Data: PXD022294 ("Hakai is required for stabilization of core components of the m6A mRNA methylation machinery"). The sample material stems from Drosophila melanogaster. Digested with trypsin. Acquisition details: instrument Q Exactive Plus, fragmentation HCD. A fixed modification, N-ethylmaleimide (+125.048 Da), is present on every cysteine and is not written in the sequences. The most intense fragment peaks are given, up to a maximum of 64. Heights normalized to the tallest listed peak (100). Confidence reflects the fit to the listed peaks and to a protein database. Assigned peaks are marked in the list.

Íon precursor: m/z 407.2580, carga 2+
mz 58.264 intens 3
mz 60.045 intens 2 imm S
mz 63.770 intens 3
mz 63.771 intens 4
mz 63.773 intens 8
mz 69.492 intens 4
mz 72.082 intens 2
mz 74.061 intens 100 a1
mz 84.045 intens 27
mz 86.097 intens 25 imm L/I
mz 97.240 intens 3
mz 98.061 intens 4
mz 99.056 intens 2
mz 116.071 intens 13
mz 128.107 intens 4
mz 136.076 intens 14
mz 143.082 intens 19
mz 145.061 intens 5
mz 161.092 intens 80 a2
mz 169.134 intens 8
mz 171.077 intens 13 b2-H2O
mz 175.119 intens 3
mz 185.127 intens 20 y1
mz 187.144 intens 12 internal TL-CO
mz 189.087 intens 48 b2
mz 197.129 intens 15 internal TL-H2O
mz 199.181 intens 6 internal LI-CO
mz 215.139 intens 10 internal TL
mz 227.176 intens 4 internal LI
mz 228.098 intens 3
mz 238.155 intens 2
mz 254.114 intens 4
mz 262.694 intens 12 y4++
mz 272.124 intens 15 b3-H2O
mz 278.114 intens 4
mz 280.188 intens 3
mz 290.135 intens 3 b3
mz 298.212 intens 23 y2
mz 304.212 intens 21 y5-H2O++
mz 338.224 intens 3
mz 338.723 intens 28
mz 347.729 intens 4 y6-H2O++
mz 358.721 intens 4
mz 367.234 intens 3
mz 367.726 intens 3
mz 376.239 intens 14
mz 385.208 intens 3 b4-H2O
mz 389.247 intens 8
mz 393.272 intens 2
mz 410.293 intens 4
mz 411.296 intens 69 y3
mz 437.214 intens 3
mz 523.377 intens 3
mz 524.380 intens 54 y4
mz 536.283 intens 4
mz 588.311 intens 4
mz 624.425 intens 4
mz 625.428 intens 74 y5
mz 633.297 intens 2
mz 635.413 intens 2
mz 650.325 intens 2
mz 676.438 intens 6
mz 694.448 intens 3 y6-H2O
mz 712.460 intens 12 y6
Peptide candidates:
  TSTLILR[Label:13C(6)15N(4)] 99%
Calculated monoisotopic mass: 812.4995 Da
Precursor mass error: +2.4 ppm